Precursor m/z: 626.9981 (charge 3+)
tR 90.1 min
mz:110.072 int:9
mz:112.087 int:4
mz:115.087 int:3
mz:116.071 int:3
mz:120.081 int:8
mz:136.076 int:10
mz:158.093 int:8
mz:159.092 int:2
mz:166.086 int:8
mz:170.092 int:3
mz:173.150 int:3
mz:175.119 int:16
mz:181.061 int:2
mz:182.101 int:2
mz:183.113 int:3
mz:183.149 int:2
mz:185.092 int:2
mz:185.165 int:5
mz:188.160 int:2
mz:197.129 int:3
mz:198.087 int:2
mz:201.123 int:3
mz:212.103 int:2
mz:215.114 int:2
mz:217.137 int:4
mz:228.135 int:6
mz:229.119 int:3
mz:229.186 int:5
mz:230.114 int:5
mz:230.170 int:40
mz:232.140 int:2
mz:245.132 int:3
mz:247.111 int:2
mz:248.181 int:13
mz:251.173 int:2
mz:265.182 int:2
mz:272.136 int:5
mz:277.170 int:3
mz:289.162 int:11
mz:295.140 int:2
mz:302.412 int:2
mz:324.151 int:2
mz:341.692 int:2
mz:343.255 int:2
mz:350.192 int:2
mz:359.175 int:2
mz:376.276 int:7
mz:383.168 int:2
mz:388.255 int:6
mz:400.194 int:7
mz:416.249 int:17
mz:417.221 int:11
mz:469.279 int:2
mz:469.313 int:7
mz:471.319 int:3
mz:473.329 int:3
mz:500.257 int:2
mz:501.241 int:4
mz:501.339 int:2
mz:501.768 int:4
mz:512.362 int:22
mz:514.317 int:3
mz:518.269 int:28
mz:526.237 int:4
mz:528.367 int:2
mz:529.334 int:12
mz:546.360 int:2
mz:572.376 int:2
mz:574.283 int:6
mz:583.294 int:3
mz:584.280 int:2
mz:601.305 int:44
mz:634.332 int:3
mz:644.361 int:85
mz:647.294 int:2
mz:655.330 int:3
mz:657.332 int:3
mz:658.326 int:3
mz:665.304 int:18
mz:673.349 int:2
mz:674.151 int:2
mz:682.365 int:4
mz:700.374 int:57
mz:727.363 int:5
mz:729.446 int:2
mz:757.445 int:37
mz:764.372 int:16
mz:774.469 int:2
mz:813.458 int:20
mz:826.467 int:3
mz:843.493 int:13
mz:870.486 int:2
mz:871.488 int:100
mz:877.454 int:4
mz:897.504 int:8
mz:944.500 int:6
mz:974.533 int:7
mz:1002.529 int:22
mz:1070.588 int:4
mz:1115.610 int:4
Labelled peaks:
175.12,y(1)+ +R
232.14,y(2)+ +G
289.16,y(3)+ +G
417.22,y(4)+ +Q
518.27,y(5)+ +T
665.30,y(6)+ +M[Oxidation]
764.37,y(7)+ +V
877.45,y(8)+ +L
416.25,b(1)+ +[TMT6plex]-W
529.33,b(2)+ +L
644.36,b(3)+ +D
757.45,b(4)+ +L
871.49,b(5)+ +N
1002.53,b(6)+ +M
1115.61,b(7)+ +L
158.09,y(1)-NH3+
215.11,y(2)-NH3+
272.14,y(3)-NH3+
400.19,y(4)-NH3+
500.26,y(5)-H2O+
501.24,y(5)-NH3+
601.31,y(6)-CH4SO+
647.29,y(6)-H2O+
324.15,y(6)-H2O++
700.37,y(7)-CH4SO+
813.46,y(8)-CH4SO+
944.50,y(9)-CH4SO+
388.26,a(1)+
501.34,a(2)+
729.45,a(4)+
843.49,a(5)+
974.53,a(6)+
201.12,int(LD-CO)
212.10,int(TQ-H2O)
217.14,int(ML-CO)
228.14,int(LN)
229.12,int(LD)
230.11,int(TQ)
245.13,int(ML)
247.11,int(VM[Oxidation])
359.18,int(LNM)
112.09,R-NH3 immonium
159.09,W immonium
230.17,whole tag
First choice: [TMT6plex]-WLDLNMLVM[Oxidation]TQGGR
Confidence in the match: high
Competing matches: none found
Modified residues: a TMT 6/10/11-plex tag on the N-terminus and oxidation on M9; Formula: C79[13C]4H136N21[15N]O23S2; Calculated monoisotopic mass: 1877.9695 Da; Precursor error: +1.6 ppm; Matched intensity: 75%; Bonds covered: 13 of 13; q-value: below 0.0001; Residues the ladder does not order: none

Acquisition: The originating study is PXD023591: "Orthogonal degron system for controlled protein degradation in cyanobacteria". The sample was prepared from Synechococcus elongatus PCC 7942 = FACHB-805. For digestion, trypsin was used.